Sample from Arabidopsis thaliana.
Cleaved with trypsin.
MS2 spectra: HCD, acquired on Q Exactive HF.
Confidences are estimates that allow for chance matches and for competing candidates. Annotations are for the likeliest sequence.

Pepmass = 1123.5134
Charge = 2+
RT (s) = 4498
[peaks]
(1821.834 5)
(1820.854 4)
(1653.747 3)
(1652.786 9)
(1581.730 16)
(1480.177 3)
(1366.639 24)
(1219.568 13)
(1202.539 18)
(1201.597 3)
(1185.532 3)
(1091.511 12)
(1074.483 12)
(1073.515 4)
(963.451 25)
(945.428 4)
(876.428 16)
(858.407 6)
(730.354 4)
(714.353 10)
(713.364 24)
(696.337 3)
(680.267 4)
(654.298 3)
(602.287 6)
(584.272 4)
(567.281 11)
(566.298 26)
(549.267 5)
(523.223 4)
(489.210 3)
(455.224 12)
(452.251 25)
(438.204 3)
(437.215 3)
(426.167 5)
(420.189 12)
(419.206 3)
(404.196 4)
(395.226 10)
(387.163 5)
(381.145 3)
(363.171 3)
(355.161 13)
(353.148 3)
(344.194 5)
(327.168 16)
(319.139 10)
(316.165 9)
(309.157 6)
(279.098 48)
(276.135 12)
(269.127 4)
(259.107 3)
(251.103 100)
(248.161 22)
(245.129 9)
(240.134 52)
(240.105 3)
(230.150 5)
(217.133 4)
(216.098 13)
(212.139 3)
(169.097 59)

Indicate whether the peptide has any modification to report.
The answer is no.

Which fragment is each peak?
ion	m/z
y2 +TK	248.16
y3 +F	395.23
y4 +G	452.25
y5 +N	566.30
y6 +F	713.36
y7 +Y	876.43
y8 +S	963.45
y9 +Q	1091.51
y10 +Q	1219.57
y11 +F	1366.64
y13 +SQ	1581.73
y14 +A	1652.79
y16 +PA	1820.85
b2 +DY	279.10
b3 +F	426.17
b4 +P	523.22
y2-H2O	230.15
y5-NH3	549.27
y6-NH3	696.34
y7-H2O	858.41
y9-H2O	1073.52
y9-NH3	1074.48
y10-NH3	1202.54
a2	251.10
int(PA)	169.10
int(SQ)	216.10
int(FP-CO)	217.13
int(PAA)	240.13
int(FP)	245.13
int(QF)	276.14
int(FPA)	316.17
int(FNG)	319.14
int(PAAS)	327.17
int(QFQ)	404.20
int(NGFT)	420.19
int(PAASQ)	455.22

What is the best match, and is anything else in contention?
DYFPAASQFQQSYFNGFTK
Probability: 0.99

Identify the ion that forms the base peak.
Ion a2 is the peak at m/z 251.103: the first 2 residues (DY), charge 1+, minus CO.

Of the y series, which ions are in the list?
y2, y3, y4, y5, y6, y7, y8, y9, y10, y11, y13, y14 and y16.

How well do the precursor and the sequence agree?
Calculated m/z: 1123.5131; error: +0.3 ppm.

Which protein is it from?
Vicilin-like seed storage protein At3g22640 (PAP85, Q9LUJ7), residues 190 to 208 (not unique: other genes encoding it, 2).